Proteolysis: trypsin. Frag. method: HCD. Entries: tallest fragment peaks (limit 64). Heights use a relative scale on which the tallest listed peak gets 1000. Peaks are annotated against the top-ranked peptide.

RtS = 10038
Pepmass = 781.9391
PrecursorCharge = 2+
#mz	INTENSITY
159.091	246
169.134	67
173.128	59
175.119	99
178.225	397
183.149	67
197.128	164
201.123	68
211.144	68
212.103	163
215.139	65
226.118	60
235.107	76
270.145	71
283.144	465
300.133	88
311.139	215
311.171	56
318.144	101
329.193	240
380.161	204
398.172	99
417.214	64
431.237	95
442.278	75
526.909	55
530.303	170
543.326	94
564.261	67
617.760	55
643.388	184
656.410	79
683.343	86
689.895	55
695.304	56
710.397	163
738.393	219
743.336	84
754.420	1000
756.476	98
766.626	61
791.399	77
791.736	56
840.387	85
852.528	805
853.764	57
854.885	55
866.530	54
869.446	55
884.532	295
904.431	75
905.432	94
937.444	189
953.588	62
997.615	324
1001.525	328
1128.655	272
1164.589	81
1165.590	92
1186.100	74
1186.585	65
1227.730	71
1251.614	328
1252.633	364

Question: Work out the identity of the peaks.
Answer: {"175.12": "y1", "431.24": "y4", "530.30": "y5", "643.39": "y6", "756.48": "y7", "884.53": "y8", "997.62": "y9", "1128.66": "y10", "1227.73": "y11", "235.11": "b2", "318.14": "b3-H2O", "417.21": "b4-H2O"}

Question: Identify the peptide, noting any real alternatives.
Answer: FSTVMLQLLVAQGR (prob. 99%)
Likely also present: YFSYC[+45.9877]PVITIPGR, 2+, precursor 781.38. Ions: b2 311.14, y3 329.19, b3 398.17, y4 442.28, y5 543.33, y6 656.41, y8 852.53, y9 1001.53, y10 1164.59, y11 1251.61